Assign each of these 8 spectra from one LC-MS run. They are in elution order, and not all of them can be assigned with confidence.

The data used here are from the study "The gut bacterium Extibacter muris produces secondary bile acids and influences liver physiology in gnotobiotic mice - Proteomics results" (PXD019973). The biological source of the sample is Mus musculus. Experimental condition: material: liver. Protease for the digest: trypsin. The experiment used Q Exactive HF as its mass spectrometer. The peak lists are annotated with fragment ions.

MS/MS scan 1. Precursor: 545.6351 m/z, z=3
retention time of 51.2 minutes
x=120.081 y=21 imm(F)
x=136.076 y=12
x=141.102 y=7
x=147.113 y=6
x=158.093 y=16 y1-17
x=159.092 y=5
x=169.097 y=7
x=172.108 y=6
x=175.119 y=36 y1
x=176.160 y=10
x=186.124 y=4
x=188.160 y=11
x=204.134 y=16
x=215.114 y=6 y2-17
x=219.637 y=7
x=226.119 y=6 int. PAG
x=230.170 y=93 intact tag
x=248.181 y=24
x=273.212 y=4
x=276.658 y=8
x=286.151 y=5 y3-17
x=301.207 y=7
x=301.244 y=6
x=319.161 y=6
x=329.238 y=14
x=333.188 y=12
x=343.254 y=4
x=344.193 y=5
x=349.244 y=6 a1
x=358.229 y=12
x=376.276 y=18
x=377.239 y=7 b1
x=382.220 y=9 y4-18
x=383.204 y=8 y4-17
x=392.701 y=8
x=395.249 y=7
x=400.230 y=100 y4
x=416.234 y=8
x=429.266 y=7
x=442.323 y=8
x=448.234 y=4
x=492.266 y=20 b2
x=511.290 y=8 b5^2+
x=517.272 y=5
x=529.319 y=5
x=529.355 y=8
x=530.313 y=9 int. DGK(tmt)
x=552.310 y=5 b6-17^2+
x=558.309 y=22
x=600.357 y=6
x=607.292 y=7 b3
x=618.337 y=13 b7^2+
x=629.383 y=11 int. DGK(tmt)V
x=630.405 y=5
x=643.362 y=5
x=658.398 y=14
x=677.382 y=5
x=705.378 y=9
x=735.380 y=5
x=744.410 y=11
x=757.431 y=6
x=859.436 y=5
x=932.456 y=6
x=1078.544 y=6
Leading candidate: (tmt)-FN(deam)DGK(tmt)VDPAGR
ID confidence: 99%
Precursor mass error: +0.3 ppm; Backbone bonds with an ion: 6 of 10; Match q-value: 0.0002

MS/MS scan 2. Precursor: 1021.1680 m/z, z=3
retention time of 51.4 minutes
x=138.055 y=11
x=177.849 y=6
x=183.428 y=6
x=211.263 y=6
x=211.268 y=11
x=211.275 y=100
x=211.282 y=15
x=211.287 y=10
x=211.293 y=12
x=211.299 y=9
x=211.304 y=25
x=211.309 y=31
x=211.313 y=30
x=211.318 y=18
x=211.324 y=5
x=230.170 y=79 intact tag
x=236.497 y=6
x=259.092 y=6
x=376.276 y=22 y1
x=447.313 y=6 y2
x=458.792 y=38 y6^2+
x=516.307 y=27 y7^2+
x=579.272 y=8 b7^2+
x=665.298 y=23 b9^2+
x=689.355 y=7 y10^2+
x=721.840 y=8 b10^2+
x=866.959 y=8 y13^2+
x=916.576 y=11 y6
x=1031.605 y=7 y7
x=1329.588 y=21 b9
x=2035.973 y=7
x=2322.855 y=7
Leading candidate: VNK(tmt)EC(cam)C(cam)HGDLLEC(cam)ADDRAELAK(tmt)
ID confidence: 90%
Precursor mass error: -0.4 ppm; Backbone bonds with an ion: 8 of 21; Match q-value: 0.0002

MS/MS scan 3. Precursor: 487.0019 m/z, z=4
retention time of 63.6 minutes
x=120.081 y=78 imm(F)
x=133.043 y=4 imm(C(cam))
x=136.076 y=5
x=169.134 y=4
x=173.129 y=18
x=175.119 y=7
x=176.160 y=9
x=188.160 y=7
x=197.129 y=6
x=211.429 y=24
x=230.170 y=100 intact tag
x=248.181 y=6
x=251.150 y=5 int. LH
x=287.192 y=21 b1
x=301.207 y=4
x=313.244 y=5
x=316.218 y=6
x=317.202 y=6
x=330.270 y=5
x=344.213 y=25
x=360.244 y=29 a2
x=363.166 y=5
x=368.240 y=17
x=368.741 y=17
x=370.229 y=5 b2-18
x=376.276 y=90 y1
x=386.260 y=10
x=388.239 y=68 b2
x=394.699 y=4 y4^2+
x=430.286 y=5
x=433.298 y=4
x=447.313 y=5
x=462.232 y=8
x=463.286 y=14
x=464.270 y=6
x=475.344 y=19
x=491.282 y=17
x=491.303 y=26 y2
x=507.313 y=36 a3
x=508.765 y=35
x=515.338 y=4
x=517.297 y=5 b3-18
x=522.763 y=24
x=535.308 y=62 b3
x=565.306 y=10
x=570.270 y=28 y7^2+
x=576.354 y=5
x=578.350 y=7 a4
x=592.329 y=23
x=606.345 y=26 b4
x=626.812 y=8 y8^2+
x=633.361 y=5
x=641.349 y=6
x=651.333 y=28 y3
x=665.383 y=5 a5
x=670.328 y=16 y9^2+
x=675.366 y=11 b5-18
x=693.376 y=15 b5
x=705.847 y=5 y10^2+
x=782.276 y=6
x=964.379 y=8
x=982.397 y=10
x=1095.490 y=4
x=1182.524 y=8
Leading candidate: (tmt)-GTFASLSELHC(cam)DK(tmt), carrying a sodium ion in place of a proton (+21.982 Da) at an undetermined site
ID confidence: 90%

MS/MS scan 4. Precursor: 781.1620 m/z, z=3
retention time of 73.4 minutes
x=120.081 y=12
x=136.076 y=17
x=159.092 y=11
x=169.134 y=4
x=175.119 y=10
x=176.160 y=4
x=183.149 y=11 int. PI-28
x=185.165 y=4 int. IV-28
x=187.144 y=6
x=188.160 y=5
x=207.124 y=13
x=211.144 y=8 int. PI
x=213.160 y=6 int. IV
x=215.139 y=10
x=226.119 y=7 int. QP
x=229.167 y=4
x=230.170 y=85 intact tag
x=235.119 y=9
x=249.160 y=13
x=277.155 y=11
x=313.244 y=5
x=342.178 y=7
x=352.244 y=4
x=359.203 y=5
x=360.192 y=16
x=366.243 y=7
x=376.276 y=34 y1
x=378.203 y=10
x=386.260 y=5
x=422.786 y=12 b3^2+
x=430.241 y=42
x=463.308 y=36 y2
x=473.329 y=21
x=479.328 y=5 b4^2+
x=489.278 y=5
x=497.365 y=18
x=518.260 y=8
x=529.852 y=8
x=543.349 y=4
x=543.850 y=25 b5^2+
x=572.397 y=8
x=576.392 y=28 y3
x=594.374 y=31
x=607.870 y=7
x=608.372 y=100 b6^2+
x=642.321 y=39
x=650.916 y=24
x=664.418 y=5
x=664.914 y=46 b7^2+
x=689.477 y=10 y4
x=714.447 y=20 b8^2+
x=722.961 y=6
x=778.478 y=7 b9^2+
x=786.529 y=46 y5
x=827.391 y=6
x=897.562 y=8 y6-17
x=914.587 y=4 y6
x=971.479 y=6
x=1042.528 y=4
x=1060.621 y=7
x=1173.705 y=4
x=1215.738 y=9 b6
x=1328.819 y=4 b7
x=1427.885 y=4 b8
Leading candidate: (tmt)-KK(tmt)ELEEIVQPIISK(tmt)
ID confidence: 65%
Runners-up: K(tmt)K(tmt)ELEEIVQPIISK(tmt) [30%]
Same sequence; the site is what is uncertain.

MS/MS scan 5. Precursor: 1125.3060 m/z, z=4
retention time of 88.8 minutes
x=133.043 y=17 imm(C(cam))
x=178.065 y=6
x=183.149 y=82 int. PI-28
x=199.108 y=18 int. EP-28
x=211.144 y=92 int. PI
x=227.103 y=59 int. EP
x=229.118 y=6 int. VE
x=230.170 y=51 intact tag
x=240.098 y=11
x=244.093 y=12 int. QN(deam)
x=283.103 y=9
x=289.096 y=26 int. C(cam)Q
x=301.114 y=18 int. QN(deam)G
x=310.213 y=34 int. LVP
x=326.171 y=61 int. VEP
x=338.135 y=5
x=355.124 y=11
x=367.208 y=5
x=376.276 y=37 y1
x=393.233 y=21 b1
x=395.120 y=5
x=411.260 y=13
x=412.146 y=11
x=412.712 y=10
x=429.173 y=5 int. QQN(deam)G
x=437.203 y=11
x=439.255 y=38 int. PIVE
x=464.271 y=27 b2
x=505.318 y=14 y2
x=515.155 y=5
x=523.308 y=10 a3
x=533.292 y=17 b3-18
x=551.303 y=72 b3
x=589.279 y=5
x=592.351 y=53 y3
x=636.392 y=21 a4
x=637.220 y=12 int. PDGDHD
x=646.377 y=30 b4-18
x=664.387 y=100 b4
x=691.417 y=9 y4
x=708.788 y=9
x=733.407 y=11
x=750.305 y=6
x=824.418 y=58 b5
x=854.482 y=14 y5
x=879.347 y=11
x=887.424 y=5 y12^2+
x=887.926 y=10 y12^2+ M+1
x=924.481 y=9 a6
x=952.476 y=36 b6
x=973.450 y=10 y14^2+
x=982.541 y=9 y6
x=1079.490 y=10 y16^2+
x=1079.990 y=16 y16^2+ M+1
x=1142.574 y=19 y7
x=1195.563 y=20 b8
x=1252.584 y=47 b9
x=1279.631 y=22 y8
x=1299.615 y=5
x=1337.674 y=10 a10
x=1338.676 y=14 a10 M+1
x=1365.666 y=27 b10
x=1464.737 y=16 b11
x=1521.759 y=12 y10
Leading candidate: (tmt)-YASIC(cam)QQN(deam)GLVPIVEPEVLPDGDHDLEHC(cam)QYVSEK(tmt)
ID confidence: 98%
Precursor mass error: +1.7 ppm; Backbone bonds with an ion: 22 of 34

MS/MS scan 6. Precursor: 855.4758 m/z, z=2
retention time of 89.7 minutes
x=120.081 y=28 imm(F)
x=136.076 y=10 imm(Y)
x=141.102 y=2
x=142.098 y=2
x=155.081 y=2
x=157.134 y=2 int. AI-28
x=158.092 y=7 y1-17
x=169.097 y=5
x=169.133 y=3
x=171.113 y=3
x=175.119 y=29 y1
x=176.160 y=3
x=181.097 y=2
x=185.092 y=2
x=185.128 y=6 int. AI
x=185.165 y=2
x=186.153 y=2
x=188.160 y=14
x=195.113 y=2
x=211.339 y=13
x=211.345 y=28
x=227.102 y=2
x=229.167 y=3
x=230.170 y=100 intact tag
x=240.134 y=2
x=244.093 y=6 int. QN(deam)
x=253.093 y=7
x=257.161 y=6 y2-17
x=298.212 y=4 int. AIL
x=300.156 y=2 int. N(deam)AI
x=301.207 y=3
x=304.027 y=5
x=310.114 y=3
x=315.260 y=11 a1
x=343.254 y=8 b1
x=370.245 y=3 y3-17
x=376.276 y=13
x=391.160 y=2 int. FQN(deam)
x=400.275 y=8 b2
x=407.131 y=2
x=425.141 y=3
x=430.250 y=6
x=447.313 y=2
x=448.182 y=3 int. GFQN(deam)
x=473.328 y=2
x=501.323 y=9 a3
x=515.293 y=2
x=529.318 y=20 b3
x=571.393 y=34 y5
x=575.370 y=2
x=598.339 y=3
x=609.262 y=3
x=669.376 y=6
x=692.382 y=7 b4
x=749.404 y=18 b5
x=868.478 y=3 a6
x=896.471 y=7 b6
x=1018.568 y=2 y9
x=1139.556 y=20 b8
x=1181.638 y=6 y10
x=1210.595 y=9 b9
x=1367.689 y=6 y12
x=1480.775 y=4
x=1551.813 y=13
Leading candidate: (tmt)-LGEYGFQN(deam)AILVR
ID confidence: 98%
Precursor mass error: +1.1 ppm; Backbone bonds with an ion: 9 of 12

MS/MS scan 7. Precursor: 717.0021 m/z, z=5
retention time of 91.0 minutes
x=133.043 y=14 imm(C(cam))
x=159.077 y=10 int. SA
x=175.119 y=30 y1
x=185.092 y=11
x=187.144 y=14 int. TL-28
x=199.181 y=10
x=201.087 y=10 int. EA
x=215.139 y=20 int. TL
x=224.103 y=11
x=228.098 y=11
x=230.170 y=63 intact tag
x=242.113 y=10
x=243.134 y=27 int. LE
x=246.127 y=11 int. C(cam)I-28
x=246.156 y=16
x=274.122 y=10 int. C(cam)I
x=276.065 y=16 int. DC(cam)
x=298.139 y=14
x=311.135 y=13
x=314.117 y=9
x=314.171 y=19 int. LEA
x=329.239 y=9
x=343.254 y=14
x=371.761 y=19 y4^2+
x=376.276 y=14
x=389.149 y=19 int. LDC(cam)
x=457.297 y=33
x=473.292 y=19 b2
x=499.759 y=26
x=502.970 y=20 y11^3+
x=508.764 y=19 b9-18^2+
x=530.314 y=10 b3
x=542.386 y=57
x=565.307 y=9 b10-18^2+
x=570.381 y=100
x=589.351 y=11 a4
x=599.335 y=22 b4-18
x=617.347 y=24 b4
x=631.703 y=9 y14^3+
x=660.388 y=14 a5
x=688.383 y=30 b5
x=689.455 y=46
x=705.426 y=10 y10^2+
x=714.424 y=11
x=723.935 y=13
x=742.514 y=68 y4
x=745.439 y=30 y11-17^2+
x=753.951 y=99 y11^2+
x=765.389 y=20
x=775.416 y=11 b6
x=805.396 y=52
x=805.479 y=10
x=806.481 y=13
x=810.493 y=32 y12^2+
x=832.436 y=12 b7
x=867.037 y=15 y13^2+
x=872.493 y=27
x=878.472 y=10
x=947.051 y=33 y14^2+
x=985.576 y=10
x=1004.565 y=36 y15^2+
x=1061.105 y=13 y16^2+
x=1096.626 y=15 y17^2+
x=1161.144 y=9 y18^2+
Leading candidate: K(tmt)DGSASGTTLLEALDC(cam)ILPPTRPTDK(tmt)PLR
ID confidence: 99%
Precursor mass error: +1.1 ppm; Backbone bonds with an ion: 17 of 28; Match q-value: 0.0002

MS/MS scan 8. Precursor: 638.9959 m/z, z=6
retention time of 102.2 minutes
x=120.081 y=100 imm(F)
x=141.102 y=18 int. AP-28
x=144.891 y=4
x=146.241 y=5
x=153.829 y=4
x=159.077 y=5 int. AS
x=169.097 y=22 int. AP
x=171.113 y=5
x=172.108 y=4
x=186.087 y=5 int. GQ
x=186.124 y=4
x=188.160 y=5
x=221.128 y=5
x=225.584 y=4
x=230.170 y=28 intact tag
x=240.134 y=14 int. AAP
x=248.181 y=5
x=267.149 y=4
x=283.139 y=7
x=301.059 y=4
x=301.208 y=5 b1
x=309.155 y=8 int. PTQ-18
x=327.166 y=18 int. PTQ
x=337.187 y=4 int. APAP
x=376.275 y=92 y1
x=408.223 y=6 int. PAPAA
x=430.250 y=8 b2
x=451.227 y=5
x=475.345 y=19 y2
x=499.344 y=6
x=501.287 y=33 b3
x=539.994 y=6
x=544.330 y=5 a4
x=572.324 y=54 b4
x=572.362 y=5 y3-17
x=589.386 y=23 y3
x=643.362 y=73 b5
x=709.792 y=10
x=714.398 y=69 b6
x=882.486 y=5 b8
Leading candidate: (tmt)-AEAAAAPAPAAGP(ox)GQMSFTFASPTQVFFDSANVK(tmt)
ID confidence: 60%
Runners-up: (tmt)-AEAAAAPAPAAGPGQM(ox)SFTFASPTQVFFDSANVK(tmt) [20%]
Same sequence; the site is what is uncertain.